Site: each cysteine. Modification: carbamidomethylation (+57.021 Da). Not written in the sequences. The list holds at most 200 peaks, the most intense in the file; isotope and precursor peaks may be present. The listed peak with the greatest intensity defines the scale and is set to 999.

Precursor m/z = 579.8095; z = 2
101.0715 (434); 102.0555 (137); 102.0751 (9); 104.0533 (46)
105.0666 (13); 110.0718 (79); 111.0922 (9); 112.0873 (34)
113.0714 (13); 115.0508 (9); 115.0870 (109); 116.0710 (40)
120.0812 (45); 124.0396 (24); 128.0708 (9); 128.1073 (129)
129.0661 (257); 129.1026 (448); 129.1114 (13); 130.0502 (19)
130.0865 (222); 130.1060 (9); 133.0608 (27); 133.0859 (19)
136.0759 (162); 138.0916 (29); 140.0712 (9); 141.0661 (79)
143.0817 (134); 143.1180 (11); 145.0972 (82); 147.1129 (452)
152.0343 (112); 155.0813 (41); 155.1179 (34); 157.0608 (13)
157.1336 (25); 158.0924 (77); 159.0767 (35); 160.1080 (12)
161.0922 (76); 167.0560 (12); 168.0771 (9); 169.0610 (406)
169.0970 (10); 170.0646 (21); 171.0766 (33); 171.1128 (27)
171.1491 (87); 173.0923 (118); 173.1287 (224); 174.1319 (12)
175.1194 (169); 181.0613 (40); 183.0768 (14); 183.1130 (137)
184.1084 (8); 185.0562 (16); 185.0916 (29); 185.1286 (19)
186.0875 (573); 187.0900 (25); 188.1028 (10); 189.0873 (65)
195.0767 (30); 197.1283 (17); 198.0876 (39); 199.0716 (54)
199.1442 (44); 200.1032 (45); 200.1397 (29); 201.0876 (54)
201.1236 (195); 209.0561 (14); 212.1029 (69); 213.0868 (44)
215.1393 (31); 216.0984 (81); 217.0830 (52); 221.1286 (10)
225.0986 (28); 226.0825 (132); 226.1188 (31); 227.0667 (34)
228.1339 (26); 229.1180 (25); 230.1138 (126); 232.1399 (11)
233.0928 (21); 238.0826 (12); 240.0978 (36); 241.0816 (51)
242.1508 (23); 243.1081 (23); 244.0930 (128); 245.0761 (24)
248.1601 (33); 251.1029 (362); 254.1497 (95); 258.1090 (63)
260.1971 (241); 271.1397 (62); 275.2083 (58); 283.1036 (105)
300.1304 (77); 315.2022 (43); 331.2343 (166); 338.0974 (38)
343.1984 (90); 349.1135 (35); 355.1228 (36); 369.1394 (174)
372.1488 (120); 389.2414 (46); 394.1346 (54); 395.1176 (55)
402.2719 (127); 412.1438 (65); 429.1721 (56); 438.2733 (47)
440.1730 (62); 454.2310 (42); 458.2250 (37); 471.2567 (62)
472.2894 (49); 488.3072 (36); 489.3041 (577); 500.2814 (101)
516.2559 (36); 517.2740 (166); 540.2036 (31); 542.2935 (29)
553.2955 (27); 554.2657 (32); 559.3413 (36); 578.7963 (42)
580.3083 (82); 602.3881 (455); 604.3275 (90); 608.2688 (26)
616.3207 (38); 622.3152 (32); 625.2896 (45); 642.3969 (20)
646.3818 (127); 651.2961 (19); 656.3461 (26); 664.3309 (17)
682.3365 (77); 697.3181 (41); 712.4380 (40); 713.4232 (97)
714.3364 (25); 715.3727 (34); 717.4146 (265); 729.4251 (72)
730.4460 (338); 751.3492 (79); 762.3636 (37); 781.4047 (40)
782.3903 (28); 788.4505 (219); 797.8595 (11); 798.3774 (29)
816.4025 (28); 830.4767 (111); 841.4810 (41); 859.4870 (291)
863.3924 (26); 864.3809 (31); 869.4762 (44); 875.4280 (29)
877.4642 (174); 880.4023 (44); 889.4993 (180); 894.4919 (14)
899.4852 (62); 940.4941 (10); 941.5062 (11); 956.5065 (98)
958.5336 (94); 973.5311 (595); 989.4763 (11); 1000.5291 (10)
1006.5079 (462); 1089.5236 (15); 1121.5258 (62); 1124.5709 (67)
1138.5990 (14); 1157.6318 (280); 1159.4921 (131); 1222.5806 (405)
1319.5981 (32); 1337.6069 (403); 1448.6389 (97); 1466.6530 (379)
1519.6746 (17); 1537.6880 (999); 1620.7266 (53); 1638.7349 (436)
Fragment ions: y9 (973.5311), y5 (489.3041), b2 (186.0875), y6 (602.3881), y1 (147.1129), y1-H2O (129.1026), imm(Q) (101.0715), b2-NH3 (169.0610), y7 (730.4460), y8 (859.4870), y2 (260.1971), y1-NH3 (130.0865), y3 (331.2343), imm(E) (102.0555), y4 (402.2719), internal SAA (230.1138), internal QNE (372.1488), b3-NH3 (283.1036), y9-NH3 (956.5065), y7-NH3 (713.4232), internal ISAA (343.1984), b3 (300.1304), a2 (158.0924), internal SAA-H2O (212.1029), b4-NH3 (412.1438), b4 (429.1721), y8-H2O (841.4810), y7-H2O (712.4380), internal EQIS (458.2250), b5-NH3 (540.2036), y10-H2O²⁺ (542.2935), b2+i (187.0900), b2-NH3+i (170.0646), b2-H2O (168.0771), imm(Q)+i (102.0751)
Candidate peptides: {"GQNEQISAAIK": "99%"}
Monoisotopic mass: 1157.6041 Da
Mass error: +0.3 ppm
Matched intensity: 35%
Protein's organism: Trypanosoma brucei
Observed mass: 1157.604 Da
Residues whose order the peaks leave open: G1-Q2

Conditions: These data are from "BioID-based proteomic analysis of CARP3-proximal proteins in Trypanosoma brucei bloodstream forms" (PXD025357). Species: Trypanosoma brucei. The study asks which proteins lie close to the flagellar tip protein CARP3, which is needed for social motility and tsetse fly salivary gland colonization in Trypanosoma brucei. Sample conditions: material: cells; time: bloodstream form. Protease: trypsin. Instrument for these spectra: Q Exactive. Multiply charged fragments may be listed at their singly charged m/z, since the data were charge-deconvoluted.